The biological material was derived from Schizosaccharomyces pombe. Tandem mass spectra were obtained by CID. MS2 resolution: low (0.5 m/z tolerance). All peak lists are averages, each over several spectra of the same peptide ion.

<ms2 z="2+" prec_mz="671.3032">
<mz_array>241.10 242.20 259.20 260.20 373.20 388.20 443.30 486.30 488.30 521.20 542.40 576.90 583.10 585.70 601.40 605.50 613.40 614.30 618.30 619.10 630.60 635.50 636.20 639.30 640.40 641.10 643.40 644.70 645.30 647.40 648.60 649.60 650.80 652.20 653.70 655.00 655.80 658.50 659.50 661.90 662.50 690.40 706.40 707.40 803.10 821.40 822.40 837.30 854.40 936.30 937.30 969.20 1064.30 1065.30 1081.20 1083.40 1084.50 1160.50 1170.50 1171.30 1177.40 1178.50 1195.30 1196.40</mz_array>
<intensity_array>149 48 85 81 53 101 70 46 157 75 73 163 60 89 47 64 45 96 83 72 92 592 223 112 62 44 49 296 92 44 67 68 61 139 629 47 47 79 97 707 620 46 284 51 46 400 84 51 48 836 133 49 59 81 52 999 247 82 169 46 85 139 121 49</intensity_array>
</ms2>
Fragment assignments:
b(3)-H2O: 241.10
b(3): 259.20
y(2): 260.20
y(3): 373.20
b(4)-H2O: 388.20
y(4): 488.30
b(5): 521.20
y(9)++: 542.40
y(10)-H2O++: 576.90
y(10)++: 585.70
y(11)++: 614.30
y(5)-NH3: 618.30
y(5): 635.50
b(6): 636.20
parent-H2O++: 661.90
y(6): 706.40
y(6) iso1: 707.40
y(7): 821.40
y(7) iso1: 822.40
b(8)-NH3: 837.30
b(8): 854.40
y(8): 936.30
y(8) iso1: 937.30
b(9): 969.20
b(10)-H2O: 1064.30
b(10)-NH3: 1065.30
y(9): 1083.40
y(9) iso1: 1084.50
y(10): 1170.50
y(10) iso1: 1171.30
b(11)-H2O: 1177.40
b(11)-NH3: 1178.50
Peptide: NGSFDDAM[Oxidation]DLLK (prob. 99%)
Calculated mass: 1340.5918 Da; Bond coverage: 10 of 11; Taxon: Schizosaccharomyces pombe; Order not fixed by the main ion series: L11-K12